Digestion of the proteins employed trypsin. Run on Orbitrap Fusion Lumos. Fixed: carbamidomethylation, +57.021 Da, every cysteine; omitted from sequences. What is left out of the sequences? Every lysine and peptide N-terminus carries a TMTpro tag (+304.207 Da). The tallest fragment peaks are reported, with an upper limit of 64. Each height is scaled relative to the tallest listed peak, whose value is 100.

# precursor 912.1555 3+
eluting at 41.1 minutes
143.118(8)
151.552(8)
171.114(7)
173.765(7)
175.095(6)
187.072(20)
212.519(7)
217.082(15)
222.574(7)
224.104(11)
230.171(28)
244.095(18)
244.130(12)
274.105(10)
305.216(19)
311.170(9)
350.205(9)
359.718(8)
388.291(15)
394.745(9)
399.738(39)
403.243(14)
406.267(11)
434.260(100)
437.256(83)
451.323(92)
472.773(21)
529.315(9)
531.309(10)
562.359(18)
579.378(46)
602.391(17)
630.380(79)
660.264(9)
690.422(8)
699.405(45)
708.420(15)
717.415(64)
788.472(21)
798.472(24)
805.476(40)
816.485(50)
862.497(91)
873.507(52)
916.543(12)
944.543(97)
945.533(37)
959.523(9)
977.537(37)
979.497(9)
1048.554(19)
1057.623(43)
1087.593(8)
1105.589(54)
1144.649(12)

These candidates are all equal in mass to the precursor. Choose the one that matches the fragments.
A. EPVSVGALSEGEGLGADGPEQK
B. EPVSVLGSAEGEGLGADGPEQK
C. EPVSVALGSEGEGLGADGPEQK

Answer: A

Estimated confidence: very high, 99%
Peak annotations: internal GL-CO at 143.118, internal GL at 171.114, internal EG at 187.072, internal SE at 217.082, internal GEG at 244.095, internal SVG at 244.130, internal SEG at 274.105, intact tag at 305.216, y4++ at 403.243, a1 at 406.267, b1 at 434.260, y1 at 451.323, b2 at 531.309, y2-NH3 at 562.359, y2 at 579.378, a3 at 602.391, b3 at 630.380, y3-H2O at 690.422, b4-H2O at 699.405, y3 at 708.420, b4 at 717.415, b5-H2O at 798.472, y4 at 805.476, b5 at 816.485, y5 at 862.497, b6 at 873.507, a7 at 916.543, b7 at 944.543, y6-H2O at 959.523, y6 at 977.537, y7 at 1048.554, b8 at 1057.623, y8 at 1105.589, b9 at 1144.649